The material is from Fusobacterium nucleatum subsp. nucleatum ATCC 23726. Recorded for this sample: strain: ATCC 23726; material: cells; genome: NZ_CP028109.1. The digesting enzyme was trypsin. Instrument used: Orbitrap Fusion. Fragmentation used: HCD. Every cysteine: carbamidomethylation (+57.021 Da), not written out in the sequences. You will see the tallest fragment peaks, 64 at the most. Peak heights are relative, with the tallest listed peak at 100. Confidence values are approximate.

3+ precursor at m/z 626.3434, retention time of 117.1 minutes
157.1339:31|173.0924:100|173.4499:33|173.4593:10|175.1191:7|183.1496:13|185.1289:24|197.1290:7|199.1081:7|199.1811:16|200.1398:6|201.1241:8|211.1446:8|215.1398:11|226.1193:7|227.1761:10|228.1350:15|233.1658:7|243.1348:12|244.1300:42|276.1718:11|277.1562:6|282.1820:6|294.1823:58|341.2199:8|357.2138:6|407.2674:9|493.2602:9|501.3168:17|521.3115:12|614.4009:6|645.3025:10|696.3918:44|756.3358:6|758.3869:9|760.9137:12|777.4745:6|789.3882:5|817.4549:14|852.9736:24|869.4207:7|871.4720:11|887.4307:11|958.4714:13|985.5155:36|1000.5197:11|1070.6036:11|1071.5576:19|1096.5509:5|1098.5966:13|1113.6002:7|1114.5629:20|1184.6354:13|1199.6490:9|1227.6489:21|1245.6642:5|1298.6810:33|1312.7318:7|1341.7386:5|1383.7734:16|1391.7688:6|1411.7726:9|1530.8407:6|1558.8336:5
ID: TAALEPDRFEILNIFK [90%]
PTMs: none; Theoretical neutral mass: 1876.0094 Da; Bonds covered: 7 of 15; Source protein: Uncharacterized protein (HMPREF0397_1016, D5RCT1)
Peak assignments:
157.1339:31 "unassigned"|173.0924:100 "b2"|173.4499:33 "unassigned"|173.4593:10 "unassigned"|175.1191:7 "unassigned"|183.1496:13 "unassigned"|185.1289:24 "unassigned"|197.1290:7 "unassigned"|199.1081:7 "unassigned"|199.1811:16 "unassigned"|200.1398:6 "unassigned"|201.1241:8 "unassigned"|211.1446:8 "unassigned"|215.1398:11 "unassigned"|226.1193:7 "b3-H2O"|227.1761:10 "unassigned"|228.1350:15 "unassigned"|233.1658:7 "unassigned"|243.1348:12 "unassigned"|244.1300:42 "b3"|276.1718:11 "y2-H2O"|277.1562:6 "y2-NH3"|282.1820:6 "unassigned"|294.1823:58 "y2"|341.2199:8 "int. ILN"|357.2138:6 "b4"|407.2674:9 "y3"|493.2602:9 "unassigned"|501.3168:17 "unassigned"|521.3115:12 "y4"|614.4009:6 "unassigned"|645.3025:10 "int. PDRFE"|696.3918:44 "y11++"|756.3358:6 "unassigned"|758.3869:9 "int. PDRFEI"|760.9137:12 "y12++"|777.4745:6 "unassigned"|789.3882:5 "unassigned"|817.4549:14 "y13++"|852.9736:24 "y14++"|869.4207:7 "unassigned"|871.4720:11 "unassigned"|887.4307:11 "unassigned"|958.4714:13 "unassigned"|985.5155:36 "unassigned"|1000.5197:11 "unassigned"|1070.6036:11 "unassigned"|1071.5576:19 "unassigned"|1096.5509:5 "unassigned"|1098.5966:13 "unassigned"|1113.6002:7 "unassigned"|1114.5629:20 "unassigned"|1184.6354:13 "unassigned"|1199.6490:9 "unassigned"|1227.6489:21 "unassigned"|1245.6642:5 "unassigned"|1298.6810:33 "unassigned"|1312.7318:7 "unassigned"|1341.7386:5 "unassigned"|1383.7734:16 "unassigned"|1391.7688:6 "y11"|1411.7726:9 "unassigned"|1530.8407:6 "unassigned"|1558.8336:5 "unassigned"